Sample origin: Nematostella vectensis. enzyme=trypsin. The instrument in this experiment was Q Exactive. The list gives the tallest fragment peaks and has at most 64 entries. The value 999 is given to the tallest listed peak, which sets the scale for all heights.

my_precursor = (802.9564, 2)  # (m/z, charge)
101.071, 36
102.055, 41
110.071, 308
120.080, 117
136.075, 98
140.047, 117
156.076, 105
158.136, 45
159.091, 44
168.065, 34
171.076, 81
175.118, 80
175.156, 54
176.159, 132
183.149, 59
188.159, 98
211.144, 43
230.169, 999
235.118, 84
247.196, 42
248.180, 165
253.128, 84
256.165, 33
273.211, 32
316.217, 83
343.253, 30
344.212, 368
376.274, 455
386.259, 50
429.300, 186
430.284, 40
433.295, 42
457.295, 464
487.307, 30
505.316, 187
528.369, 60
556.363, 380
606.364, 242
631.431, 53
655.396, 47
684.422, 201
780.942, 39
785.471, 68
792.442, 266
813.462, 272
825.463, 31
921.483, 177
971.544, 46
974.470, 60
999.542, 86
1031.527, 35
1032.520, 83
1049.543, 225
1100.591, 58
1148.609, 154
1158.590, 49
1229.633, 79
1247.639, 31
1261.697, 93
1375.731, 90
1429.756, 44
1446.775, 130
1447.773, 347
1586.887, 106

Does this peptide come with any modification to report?
Yes. Modification(s): a TMT 6/10/11-plex tag on the N-terminus and a TMT 6/10/11-plex tag on K9.

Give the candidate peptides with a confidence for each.
#1 [TMT6plex]-NLVQEWTEK[TMT6plex] - 99%

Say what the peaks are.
[(376.274, "y(1)"), (505.316, "y(2)"), (606.364, "y(3)"), (792.442, "y(4)"), (921.483, "y(5)"), (1049.543, "y(6)"), (1148.609, "y(7)"), (1261.697, "y(8)"), (344.212, "b(1)"), (457.295, "b(2)"), (556.363, "b(3)"), (684.422, "b(4)"), (813.462, "b(5)"), (999.542, "b(6)"), (1100.591, "b(7)"), (1229.633, "b(8)"), (487.307, "y(2)-H2O"), (1031.527, "y(6)-H2O"), (1032.520, "y(6)-NH3"), (316.217, "a(1)"), (429.300, "a(2)"), (528.369, "a(3)"), (785.471, "a(5)"), (971.544, "a(6)"), (101.071, "imm Q"), (102.055, "imm E"), (159.091, "imm W"), (230.169, "tag ion")]

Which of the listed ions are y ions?
y1, y2, y3, y4, y5, y6, y7 and y8.

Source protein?
alkaline phosphatase (NEMVEDRAFT_v1g243830, A7S9U4), residues 69 to 77.